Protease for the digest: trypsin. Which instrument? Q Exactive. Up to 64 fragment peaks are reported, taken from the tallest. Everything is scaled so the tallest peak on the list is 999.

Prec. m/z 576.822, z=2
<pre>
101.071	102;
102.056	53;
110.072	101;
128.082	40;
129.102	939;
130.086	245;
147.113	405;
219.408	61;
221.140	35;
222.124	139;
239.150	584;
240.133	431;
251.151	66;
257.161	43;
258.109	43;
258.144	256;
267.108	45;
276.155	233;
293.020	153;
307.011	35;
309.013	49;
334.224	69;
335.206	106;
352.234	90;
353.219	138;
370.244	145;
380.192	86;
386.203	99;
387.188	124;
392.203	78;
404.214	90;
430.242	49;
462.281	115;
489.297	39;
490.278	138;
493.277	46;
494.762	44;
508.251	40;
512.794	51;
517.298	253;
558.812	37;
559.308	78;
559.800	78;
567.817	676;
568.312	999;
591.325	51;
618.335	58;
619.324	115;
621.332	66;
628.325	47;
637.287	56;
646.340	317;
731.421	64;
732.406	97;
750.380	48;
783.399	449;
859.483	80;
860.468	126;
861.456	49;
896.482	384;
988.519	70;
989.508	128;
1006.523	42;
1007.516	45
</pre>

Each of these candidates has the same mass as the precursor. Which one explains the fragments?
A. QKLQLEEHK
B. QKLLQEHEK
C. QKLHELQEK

Select C (QKLHELQEK).

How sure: very high
Matched peaks:
101.071	a1
102.056	immonium E
110.072	immonium H
129.102	y1-H2O
130.086	y1-NH3
147.113	y1
239.150	b2-H2O
240.133	b2-NH3
251.151	int. LH
257.161	b2
258.109	int. QE
258.144	y2-H2O
267.108	int. HE
276.155	y2
352.234	b3-H2O
353.219	b3-NH3
370.244	b3
380.192	int. LHE
386.203	y3-H2O
387.188	y3-NH3
392.203	y6^2
404.214	y3
430.242	b7-H2O^2
489.297	b4-H2O
490.278	b4-NH3
493.277	int. LHEL
494.762	b8-H2O^2
508.251	int. HELQ
512.794	y8^2
517.298	y4
567.817	precursor-H2O^2
568.312	precursor-NH3^2
618.335	b5-H2O
619.324	b5-NH3
628.325	y5-H2O
646.340	y5
731.421	b6-H2O
732.406	b6-NH3
783.399	y6
859.483	b7-H2O
860.468	b7-NH3
896.482	y7
988.519	b8-H2O
989.508	b8-NH3
1006.523	b8